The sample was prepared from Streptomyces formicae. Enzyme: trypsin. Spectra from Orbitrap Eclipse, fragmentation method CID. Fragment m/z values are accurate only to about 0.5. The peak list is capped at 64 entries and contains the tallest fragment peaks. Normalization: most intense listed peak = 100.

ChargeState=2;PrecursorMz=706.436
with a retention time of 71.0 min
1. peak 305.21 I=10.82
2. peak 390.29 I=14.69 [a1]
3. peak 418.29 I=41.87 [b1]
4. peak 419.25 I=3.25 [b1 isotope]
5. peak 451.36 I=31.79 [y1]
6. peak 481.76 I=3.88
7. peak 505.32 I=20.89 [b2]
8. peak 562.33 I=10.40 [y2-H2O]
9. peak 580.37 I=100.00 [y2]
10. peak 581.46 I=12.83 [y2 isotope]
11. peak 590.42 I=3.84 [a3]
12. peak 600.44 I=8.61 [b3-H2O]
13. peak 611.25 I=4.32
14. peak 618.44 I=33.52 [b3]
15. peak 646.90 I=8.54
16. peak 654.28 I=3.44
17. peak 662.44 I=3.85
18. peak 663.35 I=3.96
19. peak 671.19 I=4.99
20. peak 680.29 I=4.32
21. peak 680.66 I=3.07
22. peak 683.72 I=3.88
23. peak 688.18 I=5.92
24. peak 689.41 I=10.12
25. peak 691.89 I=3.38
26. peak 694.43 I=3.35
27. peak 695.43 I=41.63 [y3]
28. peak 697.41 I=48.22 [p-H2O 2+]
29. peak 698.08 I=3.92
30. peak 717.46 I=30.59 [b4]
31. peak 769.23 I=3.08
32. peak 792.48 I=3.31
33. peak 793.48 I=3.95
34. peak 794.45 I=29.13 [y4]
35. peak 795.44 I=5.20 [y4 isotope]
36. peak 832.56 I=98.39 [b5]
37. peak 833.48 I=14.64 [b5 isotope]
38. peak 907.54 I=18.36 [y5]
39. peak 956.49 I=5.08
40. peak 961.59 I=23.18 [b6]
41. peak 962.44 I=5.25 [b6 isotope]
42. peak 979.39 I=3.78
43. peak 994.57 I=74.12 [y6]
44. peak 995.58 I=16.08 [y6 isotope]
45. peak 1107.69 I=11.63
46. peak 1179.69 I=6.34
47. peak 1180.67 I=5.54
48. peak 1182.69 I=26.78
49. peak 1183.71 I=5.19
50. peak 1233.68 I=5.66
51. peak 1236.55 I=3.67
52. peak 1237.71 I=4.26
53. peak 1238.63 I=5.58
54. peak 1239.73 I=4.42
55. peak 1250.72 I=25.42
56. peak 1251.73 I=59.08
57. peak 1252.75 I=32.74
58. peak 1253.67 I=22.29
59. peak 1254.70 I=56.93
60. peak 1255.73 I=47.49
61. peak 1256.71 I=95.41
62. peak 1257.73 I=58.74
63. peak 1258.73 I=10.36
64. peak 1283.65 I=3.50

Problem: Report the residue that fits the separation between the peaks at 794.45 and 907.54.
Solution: The interval measures 113.09 and matches leucine or isoleucine (L/I), residue mass 113.08.

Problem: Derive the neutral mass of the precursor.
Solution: 1410.857 Da, from (m/z − 1.00728) × 2.

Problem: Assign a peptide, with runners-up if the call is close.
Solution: [TMTpro]-LSLVDEK[TMTpro] [0.99]